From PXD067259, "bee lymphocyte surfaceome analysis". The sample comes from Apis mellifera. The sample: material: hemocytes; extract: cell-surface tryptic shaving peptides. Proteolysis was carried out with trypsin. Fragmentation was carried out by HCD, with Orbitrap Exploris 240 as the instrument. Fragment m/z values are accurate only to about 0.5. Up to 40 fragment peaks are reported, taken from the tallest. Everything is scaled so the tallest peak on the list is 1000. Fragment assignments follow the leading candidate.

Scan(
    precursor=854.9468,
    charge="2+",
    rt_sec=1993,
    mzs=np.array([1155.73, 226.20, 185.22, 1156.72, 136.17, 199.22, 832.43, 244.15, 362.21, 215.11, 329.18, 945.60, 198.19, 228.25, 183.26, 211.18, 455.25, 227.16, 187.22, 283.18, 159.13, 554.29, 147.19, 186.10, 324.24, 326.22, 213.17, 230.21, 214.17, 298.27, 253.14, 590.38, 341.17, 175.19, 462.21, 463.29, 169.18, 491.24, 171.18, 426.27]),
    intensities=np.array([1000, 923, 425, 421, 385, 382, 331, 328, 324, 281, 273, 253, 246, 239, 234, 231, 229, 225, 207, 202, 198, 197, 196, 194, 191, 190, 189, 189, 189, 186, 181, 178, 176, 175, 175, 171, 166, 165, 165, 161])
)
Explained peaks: 147.19 = y(1) | 362.21 = y(4) | 491.24 = y(5) | 590.38 = y(6) | 832.43 = y(8) | 945.60 = y(9) | 1155.73 = y(11) | 214.17 = b(3) | 329.18 = b(4) | 426.27 = b(5) | 554.29 = b(6) | 1156.72 = y(11) isotope
Peptide call: GGVDPQPIINQVEAGSK
Estimated probability: 99%
Molecular formula: C73H121N21O26 | Precursor error: -0.1 ppm | Matched intensity: 34% | Precursor neutral mass: 1707.879 Da | Order taken from the database: G1-V3, P7-I8, N10-Q11, A14-S16